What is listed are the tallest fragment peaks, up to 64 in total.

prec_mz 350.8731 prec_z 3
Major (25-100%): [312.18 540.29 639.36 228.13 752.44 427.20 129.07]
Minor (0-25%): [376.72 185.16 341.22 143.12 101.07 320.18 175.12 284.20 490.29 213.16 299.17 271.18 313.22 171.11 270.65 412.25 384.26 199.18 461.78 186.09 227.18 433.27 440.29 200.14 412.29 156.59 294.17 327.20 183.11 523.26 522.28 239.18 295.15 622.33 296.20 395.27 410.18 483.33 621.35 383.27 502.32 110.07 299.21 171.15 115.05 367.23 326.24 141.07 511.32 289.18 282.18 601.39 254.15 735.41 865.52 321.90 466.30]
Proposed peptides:
#1 AGGLLVIDHR (secure, 99%)
Mods: none
Calculated monoisotopic mass: 1049.5982 Da
Backbone bonds with an ion: 9 of 9
Protein match: Glycine N-methyltransferase (GNMT, Q14749)
Location: 169-178
Species: Homo sapiens
Neutral mass: 1049.597 Da
Stretches of unproven order: none
Explained peaks: 101.07 = a2, 110.07 = imm H, 115.05 = GG internal, 129.07 = b2, 143.12 = GL-CO internal, 156.59 = y2++, 171.11 = GL internal, 175.12 = y1, 185.16 = LV-CO internal, 186.09 = b3, 199.18 = LL-CO internal, 213.16 = LV internal, 227.18 = LL internal, 228.13 = GGL internal, 270.65 = y4++, 271.18 = a4, 284.20 = GLL internal, 289.18 = y7+++, 294.17 = y2-H2O, 295.15 = y2-NH3, 299.17 = b4, 312.18 = y2, 320.18 = y5++, 326.24 = LLV internal, 341.22 = GGLL internal, 376.72 = y6++, 383.27 = GLLV internal, 384.26 = a5, 410.18 = y3-NH3, 412.25 = b5, 427.20 = y3, 433.27 = y7++, 461.78 = y8++, 483.33 = a6, 490.29 = y9++, 511.32 = b6, 522.28 = y4-H2O, 523.26 = y4-NH3, 540.29 = y4, 621.35 = y5-H2O, 622.33 = y5-NH3, 639.36 = y5, 735.41 = y6-NH3, 752.44 = y6, 865.52 = y7

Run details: This sample is of Homo sapiens origin. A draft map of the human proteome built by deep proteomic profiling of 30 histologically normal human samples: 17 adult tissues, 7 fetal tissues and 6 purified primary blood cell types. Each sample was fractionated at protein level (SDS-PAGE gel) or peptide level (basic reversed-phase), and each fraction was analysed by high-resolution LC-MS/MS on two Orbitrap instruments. Recorded for this sample: clinical group: histologically normal; time: adult; material: liver; extract: SDS-PAGE gel protein fractionation; method: gel fractionation, LTQ Orbitrap Velos; fraction: 15. Protease used: trypsin. The experiment used HCD for fragmentation.